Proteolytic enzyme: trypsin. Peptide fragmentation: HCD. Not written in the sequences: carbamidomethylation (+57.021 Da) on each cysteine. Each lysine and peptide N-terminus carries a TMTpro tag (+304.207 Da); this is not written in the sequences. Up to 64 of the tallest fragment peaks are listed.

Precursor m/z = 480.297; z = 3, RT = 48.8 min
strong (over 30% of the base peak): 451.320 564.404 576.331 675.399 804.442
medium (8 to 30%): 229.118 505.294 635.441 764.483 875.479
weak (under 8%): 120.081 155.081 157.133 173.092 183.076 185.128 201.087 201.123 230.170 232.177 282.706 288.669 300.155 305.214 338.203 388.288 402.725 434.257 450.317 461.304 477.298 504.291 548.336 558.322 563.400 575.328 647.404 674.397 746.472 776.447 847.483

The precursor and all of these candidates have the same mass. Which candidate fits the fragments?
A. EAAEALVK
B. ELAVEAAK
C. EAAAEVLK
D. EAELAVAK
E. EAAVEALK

E.

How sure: very high, 99%
Peak annotations: 157.13 is internal-AL-CO | 173.09 is internal-EA-CO | 183.08 is internal-EA-H2O | 185.13 is internal-AL | 201.09 is internal-EA | 201.12 is internal-VE-CO | 229.12 is internal-VE | 282.71 is y(2)^2 | 300.16 is internal-AVE | 305.21 is cleaved tag | 434.26 is b(1) | 451.32 is y(1) | 477.30 is a(2) | 505.29 is b(2) | 548.34 is a(3) | 558.32 is b(3)-H2O | 564.40 is y(2) | 576.33 is b(3) | 635.44 is y(3) | 647.40 is a(4) | 675.40 is b(4) | 746.47 is y(4)-H2O | 764.48 is y(4) | 776.45 is a(5) | 804.44 is b(5) | 847.48 is a(6) | 875.48 is b(6)